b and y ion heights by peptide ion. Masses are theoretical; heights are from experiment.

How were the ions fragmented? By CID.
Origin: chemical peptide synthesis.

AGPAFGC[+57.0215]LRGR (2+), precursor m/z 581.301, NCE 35
mz[175.119]=54 "y1"|mz[226.119]=303 "b3"|mz[232.140]=303 "y2"|mz[297.156]=268 "b4"|mz[331.182]=54 "y5++"|mz[359.693]=143 "y6++"|mz[388.242]=71 "y3"|mz[433.227]=232 "y7++"|mz[444.224]=286 "b5"|mz[465.734]=18 "b9++"|
mz[468.745]=54 "y8++"|mz[494.245]=36 "b10++"|mz[501.246]=143 "b6"|mz[517.272]=1000 "y9++"|mz[545.782]=447 "y10++"|mz[661.276]=89 "b7"|mz[718.378]=375 "y6"|mz[774.360]=89 "b8"|mz[865.446]=196 "y7"|mz[930.461]=322 "b9"|
mz[936.483]=71 "y8"|mz[987.483]=232 "b10"|mz[1033.536]=36 "y9"

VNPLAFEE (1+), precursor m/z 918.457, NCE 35
mz[424.171]=40 "y3"|mz[495.209]=180 "y4"|mz[642.361]=410 "b6"|mz[705.345]=1000 "y6"|mz[771.404]=590 "b7"|mz[819.388]=20 "y7"

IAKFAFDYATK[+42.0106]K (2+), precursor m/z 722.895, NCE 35
mz[313.223]=80 "b3"|mz[317.218]=50 "y2"|mz[384.200]=10 "y6++"|mz[418.266]=100 "y3"|mz[460.292]=330 "b4"|mz[489.303]=90 "y4"|mz[531.329]=220 "b5"|mz[630.835]=960 "y10++"|mz[649.843]=40 "b11++"|mz[652.366]=530 "y5"|
mz[666.353]=250 "y11++"|mz[678.397]=160 "b6"|mz[767.393]=240 "y6"|mz[793.424]=350 "b7"|mz[914.462]=590 "y7"|mz[956.488]=70 "b8"|mz[985.499]=830 "y8"|mz[1027.525]=110 "b9"|mz[1128.572]=60 "b10"|mz[1132.567]=1000 "y9"|
mz[1260.662]=60 "y10"|mz[1298.678]=100 "b11"

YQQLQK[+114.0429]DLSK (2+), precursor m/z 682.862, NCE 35
mz[234.145]=110 "y2"|mz[292.129]=440 "b2"|mz[347.229]=170 "y3"|mz[352.701]=50 "y5++"|mz[420.188]=290 "b3"|mz[462.256]=330 "y4"|mz[533.272]=200 "b4"|mz[537.301]=130 "y8++"|mz[566.293]=10 "b8++"|mz[601.330]=80 "y9++"|
mz[609.809]=10 "b9++"|mz[661.330]=160 "b5"|mz[704.394]=610 "y5"|mz[832.452]=620 "y6"|mz[903.468]=190 "b6"|mz[945.536]=680 "y7"|mz[1018.495]=180 "b7"|mz[1073.595]=1000 "y8"|mz[1131.579]=200 "b8"|mz[1201.654]=30 "y9"|
mz[1218.611]=150 "b9"

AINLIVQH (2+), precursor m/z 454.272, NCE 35
mz[156.077]=170 "y1"|mz[185.128]=270 "b2"|mz[248.648]=20 "y4++"|mz[284.135]=70 "y2"|mz[299.171]=250 "b3"|mz[362.211]=290 "y6++"|mz[383.204]=660 "y3"|mz[412.255]=470 "b4"|mz[418.753]=50 "y7++"|mz[496.288]=680 "y4"|
mz[525.340]=400 "b5"|mz[609.372]=270 "y5"|mz[624.408]=110 "b6"|mz[723.415]=1000 "y6"|mz[752.466]=80 "b7"

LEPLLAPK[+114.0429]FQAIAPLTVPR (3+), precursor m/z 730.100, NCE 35
mz[243.134]=73 "b2"|mz[272.172]=49 "y2"|mz[340.187]=24 "b3"|mz[341.716]=171 "y6++"|mz[371.240]=49 "y3"|mz[377.235]=49 "y7++"|mz[453.271]=49 "b4"|mz[472.288]=98 "y4"|mz[566.355]=220 "b5"|mz[585.372]=49 "y5"|
mz[606.859]=49 "y11++"|mz[626.358]=24 "b10++"|mz[637.392]=463 "b6"|mz[661.877]=98 "b11++"|mz[682.425]=1000 "y6"|mz[718.419]=171 "b12++"|mz[753.462]=439 "y7"|mz[753.938]=244 "b13++"|mz[776.454]=390 "y13++"|mz[802.464]=24 "b14++"|
mz[811.972]=463 "y14++"|mz[859.006]=49 "b15++"|mz[866.546]=195 "y8"|mz[868.515]=122 "y15++"|mz[909.530]=49 "b16++"|mz[937.583]=122 "y9"|mz[973.583]=415 "y17++"|mz[976.583]=49 "b8"|mz[1506.868]=24 "b13"

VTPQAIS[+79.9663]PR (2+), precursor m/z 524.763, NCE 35
mz[201.123]=20 "b2"|mz[272.172]=30 "y2"|mz[376.179]=40 "y6++"|mz[424.705]=1000 "y7++"|mz[426.235]=30 "b4"|mz[439.170]=80 "y3"|mz[475.229]=110 "y8++"|mz[497.272]=30 "b5"|mz[552.254]=10 "y4"|mz[610.356]=60 "b6"|
mz[623.291]=10 "y5"|mz[848.403]=80 "y7"

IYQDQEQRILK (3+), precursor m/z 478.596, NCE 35
mz[277.155]=80 "b2"|mz[329.224]=20 "y5++"|mz[405.213]=20 "b3"|mz[457.775]=70 "y7++"|mz[515.288]=100 "y8++"|mz[520.240]=10 "b4"|mz[579.317]=1000 "y9++"|mz[644.338]=20 "b10++"|mz[660.849]=370 "y10++"

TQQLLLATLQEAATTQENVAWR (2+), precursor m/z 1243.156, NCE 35
mz[432.235]=308 "y3"|mz[531.304]=154 "y4"|mz[584.340]=77 "b5"|mz[645.347]=385 "y5"|mz[688.334]=77 "y12++"|mz[697.424]=77 "b6"|mz[774.389]=308 "y6"|mz[902.448]=461 "y7"|mz[982.593]=231 "b9"|mz[1003.496]=692 "y8"|
mz[1104.543]=1000 "y9"|mz[1110.652]=231 "b10"|mz[1175.580]=923 "y10"|mz[1192.632]=231 "y21++"|mz[1246.617]=154 "y11"|mz[1310.731]=308 "b12"|mz[1375.660]=385 "y12"|mz[1381.769]=461 "b13"|mz[1482.816]=308 "b14"|mz[1503.719]=539 "y13"|
mz[1616.803]=231 "y14"|mz[1711.922]=77 "b16"|mz[1717.850]=308 "y15"|mz[1788.887]=154 "y16"|mz[1901.972]=77 "y17"|mz[1955.008]=77 "b18"

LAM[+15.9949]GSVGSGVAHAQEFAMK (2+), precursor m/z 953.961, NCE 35
mz[349.190]=70 "y3"|mz[476.217]=47 "b5"|mz[496.259]=163 "y4"|mz[566.284]=23 "y10++"|mz[575.286]=47 "b6"|mz[625.301]=116 "y5"|mz[632.307]=23 "b7"|mz[666.822]=23 "y13++"|mz[716.356]=93 "y14++"|mz[719.339]=70 "b8"|
mz[753.360]=186 "y6"|mz[759.872]=47 "y15++"|mz[776.361]=23 "b9"|mz[779.870]=47 "b16++"|mz[788.383]=209 "y16++"|mz[815.388]=140 "b17++"|mz[824.397]=465 "y7"|mz[861.901]=535 "y17++"|mz[875.429]=70 "b10"|mz[880.908]=116 "b18++"|
mz[897.419]=93 "y18++"|mz[961.456]=233 "y8"|mz[1032.493]=651 "y9"|mz[1083.525]=279 "b12"|mz[1131.562]=186 "y10"|mz[1154.562]=140 "b13"|mz[1188.583]=349 "y11"|mz[1275.615]=442 "y12"|mz[1282.621]=140 "b14"|mz[1332.636]=1000 "y13"|
mz[1411.663]=209 "b15"|mz[1431.705]=186 "y14"|mz[1518.737]=70 "y15"|mz[1558.732]=116 "b16"|mz[1575.758]=116 "y16"|mz[1629.769]=163 "b17"|mz[1760.809]=70 "b18"

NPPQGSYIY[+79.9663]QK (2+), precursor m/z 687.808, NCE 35
mz[212.103]=10 "b2"|mz[275.171]=20 "y2"|mz[309.156]=20 "b3"|mz[437.214]=40 "b4"|mz[494.236]=10 "b5"|mz[518.201]=240 "y3"|mz[533.734]=10 "y8++"|mz[581.268]=30 "b6"|mz[582.260]=1000 "y9++"|mz[630.787]=840 "y10++"|
mz[631.285]=350 "y4"|mz[744.331]=10 "b7"|mz[794.348]=130 "y5"|mz[857.415]=90 "b8"|mz[881.380]=30 "y6"|mz[938.402]=130 "y7"|mz[1066.460]=20 "y8"|mz[1100.445]=30 "b9"|mz[1163.513]=260 "y9"|mz[1228.503]=20 "b10"

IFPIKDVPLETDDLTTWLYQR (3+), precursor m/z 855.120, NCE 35
mz[261.160]=30 "b2"|mz[303.178]=100 "y2"|mz[466.241]=720 "y3"|mz[471.297]=10 "b4"|mz[576.837]=10 "b10++"|mz[579.325]=630 "y4"|mz[627.361]=20 "b11++"|mz[655.822]=20 "y10++"|mz[684.874]=20 "b12++"|mz[706.346]=90 "y11++"|
mz[714.419]=10 "b6"|mz[742.388]=120 "b13++"|mz[765.404]=520 "y5"|mz[770.868]=40 "y12++"|mz[798.930]=420 "b14++"|mz[813.487]=210 "b7"|mz[827.410]=50 "y13++"|mz[849.453]=10 "b15++"|mz[866.452]=420 "y6"|mz[875.936]=130 "y14++"|
mz[899.977]=320 "b16++"|mz[910.540]=20 "b8"|mz[925.470]=20 "y15++"|mz[967.500]=400 "y7"|mz[993.017]=570 "b17++"|mz[1023.624]=50 "b9"|mz[1047.031]=20 "y17++"|mz[1049.559]=1000 "b18++"|mz[1080.584]=50 "y8"|mz[1131.091]=390 "b19++"|
mz[1152.666]=670 "b10"|mz[1195.120]=510 "b20++"|mz[1195.611]=200 "y9"|mz[1253.714]=10 "b11"|mz[1310.638]=20 "y10"|mz[1368.741]=20 "b12"|mz[1411.685]=20 "y11"|mz[1483.768]=20 "b13"

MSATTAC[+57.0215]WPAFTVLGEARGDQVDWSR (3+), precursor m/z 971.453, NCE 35
mz[391.165]=20 "b4"|mz[448.230]=40 "y3"|mz[492.212]=20 "b5"|mz[563.257]=20 "y4"|mz[595.289]=20 "y10++"|mz[688.321]=40 "y12++"|mz[723.280]=20 "b7"|mz[744.863]=10 "y13++"|mz[790.384]=50 "y6"|mz[794.397]=20 "y14++"|
mz[844.921]=30 "y15++"|mz[905.411]=20 "y7"|mz[909.359]=40 "b8"|mz[918.455]=20 "y16++"|mz[953.974]=60 "y17++"|mz[962.433]=70 "y8"|mz[1002.500]=850 "y18++"|mz[1004.474]=20 "b19++"|mz[1061.988]=10 "b20++"|mz[1095.540]=580 "y19++"|
mz[1175.551]=1000 "b22++"|mz[1189.571]=20 "y10"|mz[1211.074]=600 "y21++"|mz[1224.518]=20 "b11"|mz[1233.065]=30 "b23++"|mz[1261.598]=400 "y22++"|mz[1312.122]=150 "y23++"|mz[1347.640]=60 "y24++"

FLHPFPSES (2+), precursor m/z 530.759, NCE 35
mz[235.092]=70 "y2"|mz[261.160]=10 "b2"|mz[322.124]=20 "y3"|mz[370.200]=20 "b6++"|mz[398.219]=300 "b3"|mz[400.682]=50 "y7++"|mz[413.716]=110 "b7++"|mz[419.177]=330 "y4"|mz[457.224]=10 "y8++"|mz[478.237]=1000 "b8++"|
mz[495.271]=20 "b4"|mz[642.340]=410 "b5"|mz[663.298]=140 "y6"|mz[739.393]=60 "b6"|mz[800.357]=40 "y7"|mz[826.425]=170 "b7"|mz[955.467]=330 "b8"